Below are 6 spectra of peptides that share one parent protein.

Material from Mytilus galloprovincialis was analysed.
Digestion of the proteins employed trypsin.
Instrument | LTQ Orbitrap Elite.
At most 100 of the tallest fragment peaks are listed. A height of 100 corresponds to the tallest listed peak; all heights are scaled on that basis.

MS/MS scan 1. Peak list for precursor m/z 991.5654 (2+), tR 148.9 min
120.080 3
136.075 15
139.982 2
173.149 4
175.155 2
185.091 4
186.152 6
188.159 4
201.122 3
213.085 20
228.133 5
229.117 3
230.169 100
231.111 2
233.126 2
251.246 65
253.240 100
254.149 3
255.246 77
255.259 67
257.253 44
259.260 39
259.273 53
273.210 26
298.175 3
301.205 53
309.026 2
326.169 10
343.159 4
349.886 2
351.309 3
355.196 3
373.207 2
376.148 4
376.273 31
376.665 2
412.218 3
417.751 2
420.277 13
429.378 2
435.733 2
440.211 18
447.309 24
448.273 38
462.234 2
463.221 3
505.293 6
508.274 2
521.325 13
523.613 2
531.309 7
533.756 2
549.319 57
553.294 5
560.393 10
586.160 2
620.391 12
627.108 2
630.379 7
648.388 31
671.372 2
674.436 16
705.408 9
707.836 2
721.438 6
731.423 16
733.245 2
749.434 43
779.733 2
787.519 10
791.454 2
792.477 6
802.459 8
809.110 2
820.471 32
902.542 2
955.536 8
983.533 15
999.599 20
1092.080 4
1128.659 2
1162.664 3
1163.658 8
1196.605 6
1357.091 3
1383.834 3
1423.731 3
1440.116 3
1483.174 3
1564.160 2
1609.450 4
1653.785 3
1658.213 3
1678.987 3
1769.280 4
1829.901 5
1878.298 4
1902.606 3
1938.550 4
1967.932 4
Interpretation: [TMT6plex]-AFTVTAYPDINIAK[TMT6plex] [99%]
Labelled peaks: 376.273 y1, 447.309 y2, 560.393 y3, 674.436 y4, 787.519 y5, 902.542 y6, 999.599 y7, 1162.664 y8, 301.205 b1, 448.273 b2, 549.319 b3, 648.388 b4, 749.434 b5, 820.471 b6, 983.533 b7, 531.309 b3-H2O, 630.379 b4-H2O, 731.423 b5-H2O, 802.459 b6-H2O, 273.210 a1, 420.277 a2, 521.325 a3, 620.391 a4, 721.438 a5, 792.477 a6, 955.536 a7, 326.169 int. PDI, 343.159 int. DIN, 373.207 int. TVTA, 376.148 int. YPD, 440.211 int. PDIN, 553.294 int. PDINI, 120.080 imm(F), 136.075 imm(Y), 230.169 tag ion

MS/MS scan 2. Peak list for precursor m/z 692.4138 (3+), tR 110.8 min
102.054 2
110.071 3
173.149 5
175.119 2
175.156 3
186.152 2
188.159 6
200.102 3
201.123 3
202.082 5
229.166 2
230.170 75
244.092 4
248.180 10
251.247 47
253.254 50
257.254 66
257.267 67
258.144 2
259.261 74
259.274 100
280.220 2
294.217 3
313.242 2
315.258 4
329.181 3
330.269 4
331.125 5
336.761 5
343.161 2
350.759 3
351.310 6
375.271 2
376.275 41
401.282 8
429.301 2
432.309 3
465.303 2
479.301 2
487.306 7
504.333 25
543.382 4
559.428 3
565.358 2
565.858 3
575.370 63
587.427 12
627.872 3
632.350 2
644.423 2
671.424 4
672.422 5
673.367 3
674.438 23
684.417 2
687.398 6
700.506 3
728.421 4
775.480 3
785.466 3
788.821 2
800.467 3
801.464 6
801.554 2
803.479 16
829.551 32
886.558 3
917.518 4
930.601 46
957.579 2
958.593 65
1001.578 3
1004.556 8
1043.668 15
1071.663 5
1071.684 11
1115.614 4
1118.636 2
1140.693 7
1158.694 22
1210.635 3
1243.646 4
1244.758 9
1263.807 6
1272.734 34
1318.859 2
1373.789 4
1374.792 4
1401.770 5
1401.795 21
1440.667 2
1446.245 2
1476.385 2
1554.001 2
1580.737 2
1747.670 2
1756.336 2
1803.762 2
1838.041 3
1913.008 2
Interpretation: [TMT6plex]-K[TMT6plex]LEEISNEVAQK[TMT6plex] [99%]
Labelled peaks: 376.275 y1, 504.333 y2, 575.370 y3, 674.438 y4, 803.479 y5, 917.518 y6, 1004.556 y7, 587.427 b1, 294.217 b1 2+, 700.506 b2, 350.759 b2 2+, 829.551 b3, 958.593 b4, 1071.684 b5, 1401.795 b8, 487.306 y2-NH3, 785.466 y5-H2O, 1140.693 b6-H2O, 627.872 b7-H2O 2+, 559.428 a1, 801.554 a3, 930.601 a4, 331.125 int. SNE, 343.161 int. NEV, 102.054 imm(E), 230.170 tag ion

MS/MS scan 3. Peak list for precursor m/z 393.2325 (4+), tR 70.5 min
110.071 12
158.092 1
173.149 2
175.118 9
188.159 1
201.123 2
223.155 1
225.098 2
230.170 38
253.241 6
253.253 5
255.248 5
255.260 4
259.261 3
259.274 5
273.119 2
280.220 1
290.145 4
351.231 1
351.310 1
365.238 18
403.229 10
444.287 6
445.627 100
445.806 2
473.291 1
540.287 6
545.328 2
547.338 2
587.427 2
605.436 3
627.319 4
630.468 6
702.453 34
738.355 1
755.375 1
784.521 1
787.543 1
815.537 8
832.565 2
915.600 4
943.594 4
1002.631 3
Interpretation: [TMT6plex]-K[TMT6plex]N[Deamidated]LQSHLDR [99%]
Labelled peaks: 175.118 y1, 290.145 y2, 403.229 y3, 540.287 y4, 627.319 y5, 755.375 y6, 587.427 b1, 702.453 b2, 815.537 b3, 943.594 b4, 158.092 y1-NH3, 273.119 y2-NH3, 738.355 y6-NH3, 787.543 a3, 915.600 a4, 110.071 imm(H), 230.170 tag ion

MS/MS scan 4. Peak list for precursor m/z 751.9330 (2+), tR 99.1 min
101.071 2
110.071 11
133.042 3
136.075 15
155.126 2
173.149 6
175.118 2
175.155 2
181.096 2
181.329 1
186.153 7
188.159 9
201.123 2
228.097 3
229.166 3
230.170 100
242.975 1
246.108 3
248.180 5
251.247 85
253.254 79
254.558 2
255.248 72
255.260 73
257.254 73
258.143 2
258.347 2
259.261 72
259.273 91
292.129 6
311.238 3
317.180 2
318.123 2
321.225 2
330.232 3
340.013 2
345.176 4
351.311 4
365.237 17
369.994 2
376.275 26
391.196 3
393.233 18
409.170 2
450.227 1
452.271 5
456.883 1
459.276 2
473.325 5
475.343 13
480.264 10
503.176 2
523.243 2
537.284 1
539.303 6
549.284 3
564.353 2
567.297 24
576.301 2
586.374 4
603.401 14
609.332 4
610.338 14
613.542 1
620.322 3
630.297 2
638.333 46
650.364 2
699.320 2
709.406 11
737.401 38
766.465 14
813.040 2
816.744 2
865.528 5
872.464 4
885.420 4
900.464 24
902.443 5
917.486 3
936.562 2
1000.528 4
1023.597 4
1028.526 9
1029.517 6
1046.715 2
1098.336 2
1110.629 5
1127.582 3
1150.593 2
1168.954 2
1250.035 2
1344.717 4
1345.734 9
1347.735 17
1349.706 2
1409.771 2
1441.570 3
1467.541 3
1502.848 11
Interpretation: [TMT6plex]-YSSAVYQVK[TMT6plex] [99%]
Labelled peaks: 376.275 y1, 475.343 y2, 603.401 y3, 766.465 y4, 865.528 y5, 936.562 y6, 1023.597 y7, 1110.629 y8, 393.233 b1, 480.264 b2, 567.297 b3, 638.333 b4, 737.401 b5, 900.464 b6, 1028.526 b7, 1127.582 b8, 586.374 y3-NH3, 549.284 b3-H2O, 620.322 b4-H2O, 365.237 a1, 452.271 a2, 539.303 a3, 610.338 a4, 709.406 a5, 872.464 a6, 1000.528 a7, 1502.848 prec, 228.097 int. SSA-H2O, 246.108 int. SSA, 258.143 int. SAV, 345.176 int. SSAV, 391.196 int. VYQ, 101.071 imm(Q), 136.075 imm(Y), 230.170 tag ion

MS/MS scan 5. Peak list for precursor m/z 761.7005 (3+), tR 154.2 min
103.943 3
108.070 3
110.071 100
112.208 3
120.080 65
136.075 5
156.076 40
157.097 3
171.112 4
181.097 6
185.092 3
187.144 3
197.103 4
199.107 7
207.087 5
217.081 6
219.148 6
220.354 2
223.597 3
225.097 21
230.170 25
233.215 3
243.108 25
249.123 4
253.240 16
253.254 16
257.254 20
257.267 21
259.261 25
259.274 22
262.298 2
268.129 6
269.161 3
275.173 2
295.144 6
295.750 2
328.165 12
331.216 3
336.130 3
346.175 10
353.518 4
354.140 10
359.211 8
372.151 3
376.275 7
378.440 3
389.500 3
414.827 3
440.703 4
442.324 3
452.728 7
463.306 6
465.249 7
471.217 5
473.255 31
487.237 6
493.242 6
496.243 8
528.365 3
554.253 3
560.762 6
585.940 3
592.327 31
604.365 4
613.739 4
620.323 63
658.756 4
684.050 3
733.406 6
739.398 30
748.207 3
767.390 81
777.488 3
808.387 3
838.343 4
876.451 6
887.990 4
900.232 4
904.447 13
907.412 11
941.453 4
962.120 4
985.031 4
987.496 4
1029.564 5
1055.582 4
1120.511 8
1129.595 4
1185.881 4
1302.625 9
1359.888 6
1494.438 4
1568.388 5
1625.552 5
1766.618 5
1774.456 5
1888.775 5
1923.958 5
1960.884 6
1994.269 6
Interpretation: [TMT6plex]-ENFFHSEISPTFFVESH [99%]
Labelled peaks: 156.076 y1, 243.108 y2, 372.151 y3, 471.217 y4, 359.211 b1, 473.255 b2, 620.323 b3, 767.390 b4, 904.447 b5, 452.728 b5 2+, 496.243 b6 2+, 560.762 b7 2+, 225.097 y2-H2O, 354.140 y3-H2O, 487.237 b6-H2O 2+, 1302.625 b9-H2O, 331.216 a1, 592.327 a3, 739.398 a4, 876.451 a5, 157.097 int. SP-CO, 171.112 int. PT-CO, 181.097 int. PT-H2O, 185.092 int. SP, 199.107 int. PT, 217.081 int. SE, 249.123 int. TF, 295.144 int. FF, 328.165 int. PTF-H2O, 346.175 int. PTF, 493.242 int. PTFF, 110.071 imm(H), 120.080 imm(F), 230.170 tag ion

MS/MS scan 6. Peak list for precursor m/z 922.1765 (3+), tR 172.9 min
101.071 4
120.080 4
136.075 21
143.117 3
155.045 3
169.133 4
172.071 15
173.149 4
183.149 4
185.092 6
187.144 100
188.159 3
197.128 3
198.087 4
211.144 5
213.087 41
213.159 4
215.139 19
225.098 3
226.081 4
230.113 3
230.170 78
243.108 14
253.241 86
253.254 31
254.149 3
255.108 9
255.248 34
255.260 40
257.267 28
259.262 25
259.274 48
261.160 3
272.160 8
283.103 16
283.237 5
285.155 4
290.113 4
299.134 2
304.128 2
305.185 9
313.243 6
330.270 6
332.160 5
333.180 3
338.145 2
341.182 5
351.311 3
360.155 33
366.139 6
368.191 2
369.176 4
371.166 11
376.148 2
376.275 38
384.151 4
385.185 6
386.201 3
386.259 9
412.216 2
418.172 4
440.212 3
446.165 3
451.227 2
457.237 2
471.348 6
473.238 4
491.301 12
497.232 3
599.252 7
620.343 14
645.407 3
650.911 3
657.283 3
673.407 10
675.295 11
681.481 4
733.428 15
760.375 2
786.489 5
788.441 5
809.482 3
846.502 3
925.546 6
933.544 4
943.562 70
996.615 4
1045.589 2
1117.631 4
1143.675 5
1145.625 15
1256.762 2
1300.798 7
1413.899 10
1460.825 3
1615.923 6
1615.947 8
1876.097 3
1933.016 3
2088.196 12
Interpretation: TIGNAGYPDFISDIK[TMT6plex]PILEDK[TMT6plex] [99%]
Labelled peaks: 376.275 y1, 491.301 y2, 620.343 y3, 733.428 y4, 846.502 y5, 943.562 y6, 650.911 y7 2+, 1413.899 y8, 1615.947 y10, 1876.097 y12, 2088.196 y14, 215.139 b2, 272.160 b3, 386.201 b4, 457.237 b5, 925.546 y6-H2O, 1117.631 y15-NH3 2+, 1145.625 y16-H2O 2+, 197.128 b2-H2O, 254.149 b3-H2O, 368.191 b4-H2O, 369.176 b4-NH3, 440.212 b5-NH3, 497.232 b6-NH3, 187.144 a2, 243.108 int. GNA, 285.155 int. IGN, 360.155 int. PDF, 376.148 int. YPD, 473.238 int. PDFI, 673.407 int. SDIK[TMT6plex], 675.295 int. PDFISD, 681.481 int. IK[TMT6plex]PI, 120.080 imm(F), 136.075 imm(Y), 230.170 tag ion

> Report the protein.
Vitellogenin (MGAL_10B083961, A0A8B6F3S5).